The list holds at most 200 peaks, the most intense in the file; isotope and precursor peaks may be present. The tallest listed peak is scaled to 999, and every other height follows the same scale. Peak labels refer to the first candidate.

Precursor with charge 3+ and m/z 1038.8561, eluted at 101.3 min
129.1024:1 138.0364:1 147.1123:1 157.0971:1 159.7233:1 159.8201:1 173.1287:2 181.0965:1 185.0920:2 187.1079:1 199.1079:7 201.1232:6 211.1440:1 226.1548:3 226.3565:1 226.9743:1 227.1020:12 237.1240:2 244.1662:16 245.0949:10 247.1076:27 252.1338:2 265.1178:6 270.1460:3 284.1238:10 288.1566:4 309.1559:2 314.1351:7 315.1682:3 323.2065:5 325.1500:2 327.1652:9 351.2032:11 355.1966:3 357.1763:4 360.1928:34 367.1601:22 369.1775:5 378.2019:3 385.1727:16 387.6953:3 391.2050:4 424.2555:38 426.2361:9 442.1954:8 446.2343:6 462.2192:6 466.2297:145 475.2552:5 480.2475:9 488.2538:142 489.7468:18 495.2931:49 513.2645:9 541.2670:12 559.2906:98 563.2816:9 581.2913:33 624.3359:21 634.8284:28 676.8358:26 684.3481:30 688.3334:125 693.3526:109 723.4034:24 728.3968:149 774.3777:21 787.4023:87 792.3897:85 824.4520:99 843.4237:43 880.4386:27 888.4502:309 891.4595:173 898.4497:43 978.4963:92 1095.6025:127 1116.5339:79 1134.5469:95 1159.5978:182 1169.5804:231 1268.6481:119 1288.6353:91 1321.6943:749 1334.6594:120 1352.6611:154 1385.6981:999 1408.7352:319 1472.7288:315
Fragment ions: 147.1123: y1, 244.1662: y2, 391.2050: y3, 488.2538: y4, 559.2906: y5, 688.3334: y6, 787.4023: y7, 888.4502: y8, 1159.5978: y11, 1288.6353: y12, 1385.6981: y13, 693.3526: y13++, 1472.7288: y14, 880.4386: y17++, 265.1178: b2, 378.2019: b3, 475.2552: b4, 728.3968: b7, 843.4237: b8, 1169.5804: b11, 1268.6481: b12, 129.1024: y1-H2O, 226.1548: y2-H2O, 424.2555: y4-CH4SO, 495.2931: y5-CH4SO, 624.3359: y6-CH4SO, 723.4034: y7-CH4SO, 824.4520: y8-CH4SO, 1095.6025: y11-CH4SO, 1321.6943: y13-CH4SO, 684.3481: y13-H2O++, 1408.7352: y14-CH4SO, 247.1076: b2-H2O, 360.1928: b3-H2O, 237.1240: a2, 157.0971: internal GV, 173.1287: internal SL-CO, 181.0965: internal PT-H2O, 185.0920: internal SP, 187.1079: internal VS, 199.1079: internal PT, 201.1232: internal SL, 211.1440: internal LP, 227.1020: internal PE, 245.0949: internal PM(+15.99), 252.1338: internal PPG, 270.1460: internal SSL-H2O, 284.1238: internal PEG, 288.1566: internal SSL, 309.1559: internal PTQ-H2O, 314.1351: internal DPT, 315.1682: internal QVS, 327.1652: internal PTQ, 351.2032: internal PPGV, 369.1775: internal PGVD, 385.1727: internal PEGT, 426.2361: internal PTQV, 442.1954: internal DPTQ, 466.2297: internal PPGVD, 513.2645: internal PTQVS, 563.2816: internal PPGVDP
Candidate: YTLPPGVDPTQVSSSLSPEGTLTVEAPM(+15.99)PK - 99%
PTMs: oxidation on M28
Elemental formula: C137H220N32O48S
Mass error: -0.4 ppm
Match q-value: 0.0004
From protein: Heat shock protein beta-1 (HSPB1, P04792)
Protein positions: 142-171
Species: Homo sapiens
Observed mass: 3113.546 Da

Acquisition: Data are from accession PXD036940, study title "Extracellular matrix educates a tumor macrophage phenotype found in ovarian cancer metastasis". The analysed material came from Homo sapiens. Experimental condition: clinical group: ovarian cancer metastasis; extract: ECM enrichment, urea solubilization, trypsin digest. The protease here was trypsin. The peptides were measured on Q Exactive.